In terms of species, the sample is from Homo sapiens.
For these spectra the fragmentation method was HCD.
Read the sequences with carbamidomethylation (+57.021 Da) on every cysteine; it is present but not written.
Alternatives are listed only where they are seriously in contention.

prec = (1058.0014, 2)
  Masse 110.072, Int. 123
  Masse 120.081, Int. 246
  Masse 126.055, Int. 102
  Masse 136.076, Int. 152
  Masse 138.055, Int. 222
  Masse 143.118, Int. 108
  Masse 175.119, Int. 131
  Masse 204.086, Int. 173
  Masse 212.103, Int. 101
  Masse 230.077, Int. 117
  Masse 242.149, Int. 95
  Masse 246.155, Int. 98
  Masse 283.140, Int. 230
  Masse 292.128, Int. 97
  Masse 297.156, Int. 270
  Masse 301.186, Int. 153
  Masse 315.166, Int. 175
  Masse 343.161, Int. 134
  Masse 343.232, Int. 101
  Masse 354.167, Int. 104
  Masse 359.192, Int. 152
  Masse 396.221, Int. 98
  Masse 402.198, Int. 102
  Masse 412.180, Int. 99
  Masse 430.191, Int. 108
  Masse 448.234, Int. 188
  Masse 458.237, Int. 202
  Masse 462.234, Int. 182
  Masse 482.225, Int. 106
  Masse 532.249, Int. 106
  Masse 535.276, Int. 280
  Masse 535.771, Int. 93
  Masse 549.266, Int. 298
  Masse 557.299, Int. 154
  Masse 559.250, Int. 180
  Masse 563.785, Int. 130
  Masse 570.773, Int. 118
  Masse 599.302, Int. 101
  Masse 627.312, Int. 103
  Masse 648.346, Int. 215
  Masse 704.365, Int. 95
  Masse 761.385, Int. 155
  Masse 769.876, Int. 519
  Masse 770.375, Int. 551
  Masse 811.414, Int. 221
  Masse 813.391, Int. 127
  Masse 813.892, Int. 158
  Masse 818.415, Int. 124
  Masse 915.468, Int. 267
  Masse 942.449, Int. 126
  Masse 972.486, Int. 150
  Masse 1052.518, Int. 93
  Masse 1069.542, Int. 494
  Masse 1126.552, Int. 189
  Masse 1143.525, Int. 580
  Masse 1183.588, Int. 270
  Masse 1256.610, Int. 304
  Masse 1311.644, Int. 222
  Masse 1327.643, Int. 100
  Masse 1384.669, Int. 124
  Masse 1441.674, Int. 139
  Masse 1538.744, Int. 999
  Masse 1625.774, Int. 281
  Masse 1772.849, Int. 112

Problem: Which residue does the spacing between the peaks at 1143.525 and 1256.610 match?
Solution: Gap 113.085: leucine or isoleucine (L/I), residue mass 113.084.

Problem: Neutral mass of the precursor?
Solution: With 1.00728 as the proton mass, (m/z − 1.00728) × 2 = 2113.988 Da.

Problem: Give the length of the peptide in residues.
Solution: Peptide length = 21 residues.

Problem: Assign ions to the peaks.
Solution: [(120.081, "immonium F"), (136.076, "immonium Y"), (175.119, "y1"), (212.103, "internal PGG"), (230.077, "b3"), (242.149, "internal GAI"), (246.155, "y2"), (283.140, "internal PGGA"), (315.166, "a4"), (343.161, "b4"), (396.221, "internal PGGAI"), (448.234, "y4"), (559.250, "b6-H2O"), (648.346, "y6"), (769.876, "y15 2+"), (770.375, "y15 2+ iso1"), (811.414, "y7"), (813.391, "y16 2+"), (813.892, "y16 2+ iso1"), (942.449, "y8"), (972.486, "b11"), (1143.525, "y10"), (1256.610, "y11"), (1327.643, "y12"), (1384.669, "y13"), (1441.674, "y14"), (1538.744, "y15"), (1625.774, "y16"), (1772.849, "y17")]

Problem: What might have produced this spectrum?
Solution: GDGIFSPGGAISNMYSIMAAR
Certainty: 99%

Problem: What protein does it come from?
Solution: Glutamate decarboxylase 1 (GAD1, Q99259), residues 244 to 264.

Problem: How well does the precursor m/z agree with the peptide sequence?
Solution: The calculated m/z equals 1058.0035; accordingly, the error equals -2.0 ppm.